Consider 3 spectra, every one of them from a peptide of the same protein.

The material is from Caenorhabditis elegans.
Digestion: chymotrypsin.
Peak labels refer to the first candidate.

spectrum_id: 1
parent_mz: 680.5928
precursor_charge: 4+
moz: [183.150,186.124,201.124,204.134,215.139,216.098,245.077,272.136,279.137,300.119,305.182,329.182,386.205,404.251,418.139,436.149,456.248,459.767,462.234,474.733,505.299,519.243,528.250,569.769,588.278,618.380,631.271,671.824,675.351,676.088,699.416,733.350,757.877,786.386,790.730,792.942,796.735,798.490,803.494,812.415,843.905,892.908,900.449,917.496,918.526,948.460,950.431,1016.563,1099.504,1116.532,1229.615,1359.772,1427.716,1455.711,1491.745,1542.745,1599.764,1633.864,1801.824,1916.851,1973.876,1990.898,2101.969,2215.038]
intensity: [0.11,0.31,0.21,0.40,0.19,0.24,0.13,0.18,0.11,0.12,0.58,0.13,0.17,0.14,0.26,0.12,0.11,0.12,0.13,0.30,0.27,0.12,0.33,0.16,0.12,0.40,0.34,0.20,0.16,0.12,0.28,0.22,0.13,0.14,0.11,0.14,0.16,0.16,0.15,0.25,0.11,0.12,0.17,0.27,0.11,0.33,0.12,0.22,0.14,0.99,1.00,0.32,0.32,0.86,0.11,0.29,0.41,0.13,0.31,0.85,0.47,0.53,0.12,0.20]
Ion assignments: 204.134 -> y2 | 305.182 -> y3 | 404.251 -> y4 | 505.299 -> y5 | 618.380 -> y6 | 803.494 -> y8 | 918.526 -> y9 | 459.767 -> y9²⁺ | 272.136 -> b2 | 631.271 -> b5 | 1116.532 -> b9 | 1229.615 -> b10 | 1455.711 -> b12 | 1542.745 -> b13 | 1599.764 -> b14 | 843.905 -> b15²⁺ | 1801.824 -> b16 | 1916.851 -> b17 | 1973.876 -> b18 | 2101.969 -> b19 | 2215.038 -> b20 | 186.124 -> y2-H2O | 1099.504 -> b9-NH3 | 892.908 -> b16-NH3²⁺ | 1427.716 -> a12 | 676.088 -> parent-H2O⁴⁺ | 201.124 -> int. TV | 215.139 -> int. IT | 245.077 -> int. DE
Peptide matches:
#1 RDETETRIDLPESGSDDGKITVTGK - 99%

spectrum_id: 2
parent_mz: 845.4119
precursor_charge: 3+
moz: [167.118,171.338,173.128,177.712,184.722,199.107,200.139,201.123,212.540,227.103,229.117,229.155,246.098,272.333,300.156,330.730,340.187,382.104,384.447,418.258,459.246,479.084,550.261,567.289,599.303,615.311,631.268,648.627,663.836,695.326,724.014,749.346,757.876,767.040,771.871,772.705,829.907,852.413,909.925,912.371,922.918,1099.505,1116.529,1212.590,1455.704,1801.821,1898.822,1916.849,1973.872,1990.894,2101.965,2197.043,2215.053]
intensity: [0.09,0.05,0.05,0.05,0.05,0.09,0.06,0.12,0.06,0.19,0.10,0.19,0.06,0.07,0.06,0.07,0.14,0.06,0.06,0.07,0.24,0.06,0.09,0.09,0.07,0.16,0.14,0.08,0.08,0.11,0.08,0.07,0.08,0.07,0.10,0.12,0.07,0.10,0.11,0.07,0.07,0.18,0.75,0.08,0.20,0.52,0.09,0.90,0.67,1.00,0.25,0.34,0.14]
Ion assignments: 631.268 -> b5 | 1116.529 -> b9 | 615.311 -> b10²⁺ | 663.836 -> b11²⁺ | 1455.704 -> b12 | 771.871 -> b13²⁺ | 1801.821 -> b16 | 1916.849 -> b17 | 1973.872 -> b18 | 2101.965 -> b19 | 2215.053 -> b20 | 201.123 -> y2-H2O | 1099.505 -> b9-NH3 | 550.261 -> b9-NH3²⁺ | 1212.590 -> b10-NH3 | 1898.822 -> b17-H2O | 2197.043 -> b20-H2O | 199.107 -> int. PE-CO | 227.103 -> int. PE | 229.117 -> int. ID | 340.187 -> int. LPE
Peptide matches:
#1 RDETETRIDLPESGSDDGKITVT - 99%

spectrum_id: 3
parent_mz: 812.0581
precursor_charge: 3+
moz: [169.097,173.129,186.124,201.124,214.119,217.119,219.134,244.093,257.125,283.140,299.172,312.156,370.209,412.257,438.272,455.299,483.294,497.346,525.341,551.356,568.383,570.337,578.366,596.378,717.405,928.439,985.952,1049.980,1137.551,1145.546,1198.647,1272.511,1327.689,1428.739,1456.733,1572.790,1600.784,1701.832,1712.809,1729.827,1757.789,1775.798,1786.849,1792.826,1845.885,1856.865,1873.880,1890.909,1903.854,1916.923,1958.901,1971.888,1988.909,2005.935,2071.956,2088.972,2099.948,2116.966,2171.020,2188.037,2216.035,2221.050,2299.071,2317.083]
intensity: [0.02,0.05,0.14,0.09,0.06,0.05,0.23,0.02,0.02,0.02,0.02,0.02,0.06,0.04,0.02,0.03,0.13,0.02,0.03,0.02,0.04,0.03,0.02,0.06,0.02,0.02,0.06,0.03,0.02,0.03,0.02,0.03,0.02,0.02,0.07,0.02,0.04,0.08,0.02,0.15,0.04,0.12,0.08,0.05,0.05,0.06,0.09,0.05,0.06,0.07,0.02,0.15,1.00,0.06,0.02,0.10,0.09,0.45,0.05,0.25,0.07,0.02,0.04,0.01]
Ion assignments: 219.134 -> y2 | 2221.050 -> y20 | 214.119 -> b2 | 570.337 -> b5 | 717.405 -> b6 | 1198.647 -> b10 | 1327.689 -> b11 | 1456.733 -> b12 | 1600.784 -> b14 | 1729.827 -> b15 | 1786.849 -> b16 | 1873.880 -> b17 | 1988.909 -> b18 | 2116.966 -> b19 | 2216.035 -> b20 | 2317.083 -> b21 | 201.124 -> y2-H2O | 283.140 -> b3-H2O | 1712.809 -> b15-NH3 | 1856.865 -> b17-NH3 | 928.439 -> b17-H2O²⁺ | 1971.888 -> b18-NH3 | 985.952 -> b18-H2O²⁺ | 2099.948 -> b19-NH3 | 1049.980 -> b19-H2O²⁺ | 2299.071 -> b21-H2O | 186.124 -> a2 | 1428.739 -> a12 | 1572.790 -> a14 | 1701.832 -> a15 | 1845.885 -> a17 | 2088.972 -> a19 | 2188.037 -> a20 | 244.093 -> int. DQ
Peptide matches:
#1 NVSIRFPNNREEGSEGSDQVTV - 99%

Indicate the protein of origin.
K Homology domain-containing protein (vgln-1, Q17832).

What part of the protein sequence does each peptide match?
RDETETRIDLPESGSDDGKITVT (591-613), RDETETRIDLPESGSDDGKITVTGK (591-615), NVSIRFPNNREEGSEGSDQVTV (887-908).

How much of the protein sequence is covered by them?
Coverage: 47 of 1220 residues, 4%.